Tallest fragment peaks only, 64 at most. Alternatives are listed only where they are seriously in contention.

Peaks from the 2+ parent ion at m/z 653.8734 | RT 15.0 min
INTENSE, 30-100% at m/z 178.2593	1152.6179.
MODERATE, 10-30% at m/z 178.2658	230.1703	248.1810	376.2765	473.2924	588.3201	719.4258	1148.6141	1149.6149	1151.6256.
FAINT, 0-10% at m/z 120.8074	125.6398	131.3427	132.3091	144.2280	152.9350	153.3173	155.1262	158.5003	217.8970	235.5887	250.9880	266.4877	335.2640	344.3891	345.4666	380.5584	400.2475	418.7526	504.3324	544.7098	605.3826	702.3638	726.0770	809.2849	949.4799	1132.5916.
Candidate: K[TMT6plex]DDNTQK[TMT6plex] (confidence 0.60); else [TMT6plex]-KDDNTQK[TMT6plex] (confidence 0.30)
Too few site-determining ions to place the modification firmly.
Peaks accounted for (top candidate): y1 (376.2765), y2 (504.3324), y3 (605.3826), y4 (719.4258), y6 (949.4799), b2 (473.2924), b3 (588.3201), b4 (702.3638), intact tag (230.1703)

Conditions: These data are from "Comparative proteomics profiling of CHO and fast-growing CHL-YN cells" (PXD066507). Sample organism: Cricetulus griseus. RIPA lysis, DTT/iodoacetamide, SP3 cleanup, on-bead trypsin digestion, TMT10plex labelling, pooling, basic reversed-phase fractionation into 24 fractions; nanoLC C18 90 min gradient, Orbitrap Fusion Lumos, data-dependent top-15 HCD MS2. Experimental condition: tmt channels: CHO-K1-IgG cells, CHL-YN-IgG cells, lung tissue (triplicates); fraction: 12. Digestion enzyme: trypsin. The mass spectrometer used was Orbitrap Fusion Lumos, with HCD as the fragmentation method.